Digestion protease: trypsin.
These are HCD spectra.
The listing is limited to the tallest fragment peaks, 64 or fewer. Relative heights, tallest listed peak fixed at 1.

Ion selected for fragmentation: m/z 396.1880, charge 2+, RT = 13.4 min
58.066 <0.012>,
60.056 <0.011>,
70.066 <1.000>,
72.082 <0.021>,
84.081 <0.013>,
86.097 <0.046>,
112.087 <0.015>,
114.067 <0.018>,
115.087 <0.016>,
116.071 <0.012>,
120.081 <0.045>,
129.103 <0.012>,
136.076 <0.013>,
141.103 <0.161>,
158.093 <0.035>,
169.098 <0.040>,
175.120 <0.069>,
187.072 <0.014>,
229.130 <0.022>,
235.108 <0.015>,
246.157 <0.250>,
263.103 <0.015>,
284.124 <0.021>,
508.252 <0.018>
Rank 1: PADFDAR
Confidence in the match: probable, 85%
Competing matches: none in contention
Explained intensity: 91%; Bond coverage: 4 of 6; Order taken from the database: P1-A2, F4-D5
Interpreted peaks: Imm-P (70.066), y2 (246.157), a2 (141.103), y1 (175.120), Imm-F (120.081), b2 (169.098), y1-17 (158.093), y2-17 (229.130), b3 (284.124), y4 (508.252), DF internal (263.103), DF-28 internal (235.108), Imm-R-17 (112.087), AD internal (187.072)